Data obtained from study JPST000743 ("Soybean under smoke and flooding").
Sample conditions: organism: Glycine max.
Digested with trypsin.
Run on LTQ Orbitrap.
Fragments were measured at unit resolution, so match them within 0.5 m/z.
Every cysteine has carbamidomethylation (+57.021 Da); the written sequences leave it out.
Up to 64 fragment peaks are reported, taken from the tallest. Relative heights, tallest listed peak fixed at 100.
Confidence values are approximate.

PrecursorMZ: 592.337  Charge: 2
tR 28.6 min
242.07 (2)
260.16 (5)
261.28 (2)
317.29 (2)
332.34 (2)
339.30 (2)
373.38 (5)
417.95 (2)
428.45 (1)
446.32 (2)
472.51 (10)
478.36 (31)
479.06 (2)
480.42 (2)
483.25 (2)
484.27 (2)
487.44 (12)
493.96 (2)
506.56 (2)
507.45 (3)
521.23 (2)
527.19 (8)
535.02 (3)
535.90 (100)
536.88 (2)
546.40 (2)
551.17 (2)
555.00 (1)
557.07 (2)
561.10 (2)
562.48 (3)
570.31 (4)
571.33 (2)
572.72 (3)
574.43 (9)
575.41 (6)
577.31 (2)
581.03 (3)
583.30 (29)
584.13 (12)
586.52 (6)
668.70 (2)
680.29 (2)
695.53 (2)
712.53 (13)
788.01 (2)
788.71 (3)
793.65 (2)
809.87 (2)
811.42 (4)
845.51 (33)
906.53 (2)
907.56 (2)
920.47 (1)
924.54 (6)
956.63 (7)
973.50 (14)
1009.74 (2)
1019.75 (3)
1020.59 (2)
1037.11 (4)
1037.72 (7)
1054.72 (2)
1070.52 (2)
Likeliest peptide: LPQGSNDVLLK
Assignment confidence: high, 99%
Calculated mass: 1182.6608 Da
Matched intensity: 73%
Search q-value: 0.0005
Measured neutral mass: 1182.659 Da
Residues whose order the peaks leave open: S5-D7
Fragment ions:
y2 260.16
y3 373.38
y4 472.51
y7 788.71
y8 845.51
y9 973.50
y9^2 487.44
y10 1070.52
y10^2 535.90
b7 712.53
b8 811.42
b9 924.54
b10 1037.72
y5-NH3 570.31
y9-NH3 956.63
y9-H2O^2 478.36
y10-H2O^2 527.19
b9-H2O 906.53
b10-H2O 1019.75
p-H2O^2 583.30
y5-NH3 13C 571.33